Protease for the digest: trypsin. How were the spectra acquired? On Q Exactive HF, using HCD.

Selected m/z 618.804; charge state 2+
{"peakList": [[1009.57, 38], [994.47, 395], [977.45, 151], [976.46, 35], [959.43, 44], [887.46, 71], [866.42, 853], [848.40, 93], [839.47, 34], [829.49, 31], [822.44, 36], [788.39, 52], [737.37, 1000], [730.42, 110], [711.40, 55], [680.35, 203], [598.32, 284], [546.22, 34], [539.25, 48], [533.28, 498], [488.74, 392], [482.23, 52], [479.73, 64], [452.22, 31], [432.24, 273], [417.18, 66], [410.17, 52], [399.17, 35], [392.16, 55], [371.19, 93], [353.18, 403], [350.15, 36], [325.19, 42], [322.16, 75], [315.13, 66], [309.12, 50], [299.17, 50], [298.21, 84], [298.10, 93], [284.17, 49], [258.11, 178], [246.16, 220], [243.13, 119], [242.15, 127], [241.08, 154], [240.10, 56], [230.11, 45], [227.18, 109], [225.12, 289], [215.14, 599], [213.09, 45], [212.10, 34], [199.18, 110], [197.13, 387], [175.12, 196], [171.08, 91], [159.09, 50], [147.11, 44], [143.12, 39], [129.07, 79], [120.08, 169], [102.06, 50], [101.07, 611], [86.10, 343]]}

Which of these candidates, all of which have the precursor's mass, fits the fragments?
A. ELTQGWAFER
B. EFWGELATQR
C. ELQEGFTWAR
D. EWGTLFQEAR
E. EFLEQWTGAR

C, sequence ELQEGFTWAR. b and y ion matches: 3 for A, 1 for B, 10 for C, 2 for D and 2 for E.

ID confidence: firm, 99%
Assigned peaks: 86.10: imm(L/I), 101.07: imm(Q), 102.06: a1, 120.08: imm(F), 159.09: imm(W), 175.12: y1, 215.14: a2, 225.12: b2-H2O, 230.11: internal QE-CO, 240.10: internal QE-H2O, 242.15: internal LQ, 243.13: b2, 246.16: y2, 258.11: internal QE, 315.13: internal QEG, 353.18: b3-H2O, 371.19: b3, 432.24: y3, 482.23: b4-H2O, 488.74: y8-H2O++, 533.28: y4, 539.25: b5-H2O, 680.35: y5, 737.37: y6, 848.40: y7-H2O, 866.42: y7, 976.46: y8-H2O, 977.45: y8-NH3, 994.47: y8